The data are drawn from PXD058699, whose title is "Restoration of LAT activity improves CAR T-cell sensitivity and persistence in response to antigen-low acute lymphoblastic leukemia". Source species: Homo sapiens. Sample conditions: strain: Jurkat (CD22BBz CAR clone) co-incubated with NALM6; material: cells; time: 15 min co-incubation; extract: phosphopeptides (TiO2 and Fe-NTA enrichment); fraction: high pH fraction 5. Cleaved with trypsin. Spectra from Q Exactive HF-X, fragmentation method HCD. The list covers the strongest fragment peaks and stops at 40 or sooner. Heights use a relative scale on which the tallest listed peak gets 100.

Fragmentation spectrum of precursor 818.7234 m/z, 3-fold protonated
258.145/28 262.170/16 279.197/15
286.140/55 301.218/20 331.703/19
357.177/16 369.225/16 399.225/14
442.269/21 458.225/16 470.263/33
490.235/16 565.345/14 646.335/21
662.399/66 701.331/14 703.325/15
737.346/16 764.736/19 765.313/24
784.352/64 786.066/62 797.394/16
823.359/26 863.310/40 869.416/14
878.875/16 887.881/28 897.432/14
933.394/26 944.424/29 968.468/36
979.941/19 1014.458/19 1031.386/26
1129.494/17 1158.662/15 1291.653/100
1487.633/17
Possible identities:
1. R[Label:13C(6)]DET[Phospho]M[Oxidation]QPAK[Label:2H(4)]PSFLEYFEQK[Label:2H(4)], 70%
Fragment ions: y2-NH3 at 262.170, y2 at 279.197, PAK[Label:2H(4)] internal at 301.218, b4-H3PO4 at 490.235, y10++ at 646.335, precursor-H3PO4+++ at 786.066, precursor-CH4SO+++ at 797.394, b6 at 863.310, b8 at 1031.386, y10 at 1291.653